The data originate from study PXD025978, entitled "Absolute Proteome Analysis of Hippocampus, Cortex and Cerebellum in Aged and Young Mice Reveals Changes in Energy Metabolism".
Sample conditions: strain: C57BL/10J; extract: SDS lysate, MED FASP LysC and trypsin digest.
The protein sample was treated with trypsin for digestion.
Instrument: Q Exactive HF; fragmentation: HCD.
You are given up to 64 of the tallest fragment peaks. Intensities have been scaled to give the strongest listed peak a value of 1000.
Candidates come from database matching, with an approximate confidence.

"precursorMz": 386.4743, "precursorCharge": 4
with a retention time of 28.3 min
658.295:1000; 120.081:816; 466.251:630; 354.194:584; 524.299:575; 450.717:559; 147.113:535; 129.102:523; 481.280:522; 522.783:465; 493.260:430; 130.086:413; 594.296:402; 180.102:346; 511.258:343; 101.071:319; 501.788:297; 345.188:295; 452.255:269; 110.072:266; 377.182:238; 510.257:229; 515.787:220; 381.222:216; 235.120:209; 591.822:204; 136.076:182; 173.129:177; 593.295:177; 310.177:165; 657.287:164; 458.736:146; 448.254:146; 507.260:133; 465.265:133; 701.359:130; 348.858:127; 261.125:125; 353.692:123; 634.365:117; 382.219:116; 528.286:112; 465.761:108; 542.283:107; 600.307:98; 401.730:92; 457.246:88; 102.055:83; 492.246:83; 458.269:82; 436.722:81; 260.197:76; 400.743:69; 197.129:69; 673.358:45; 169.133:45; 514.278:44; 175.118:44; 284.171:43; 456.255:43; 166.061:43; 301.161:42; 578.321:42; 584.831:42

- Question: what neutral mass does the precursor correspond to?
  It comes to 1541.868 Da, via (m/z − 1.00728) × 4.

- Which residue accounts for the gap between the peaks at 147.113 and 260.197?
  Gap of 113.084 observed, consistent with residue mass 113.084 for leucine or isoleucine (L/I).

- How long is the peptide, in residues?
  14 residues.

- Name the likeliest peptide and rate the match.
  TVRGSLERQAGQIK [99%]

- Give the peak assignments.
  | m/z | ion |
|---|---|
| 101.071 | imm. Q |
| 102.055 | imm. E |
| 129.102 | y1-H2O |
| 130.086 | y1-NH3 |
| 147.113 | y1 |
| 173.129 | a2 |
| 260.197 | y2 |
| 301.161 | internal-RGS |
| 382.219 | precursor-NH3 4+ |
| 400.743 | y7 2+ |
| 448.254 | y12 3+ |
| 456.255 | y8-H2O 2+ |
| 465.265 | y8 2+ |
| 466.251 | b13 3+ |
| 481.280 | y13 3+ |
| 514.278 | b9 2+ |
| 578.321 | b11 2+ |
| 584.831 | y11-H2O 2+ |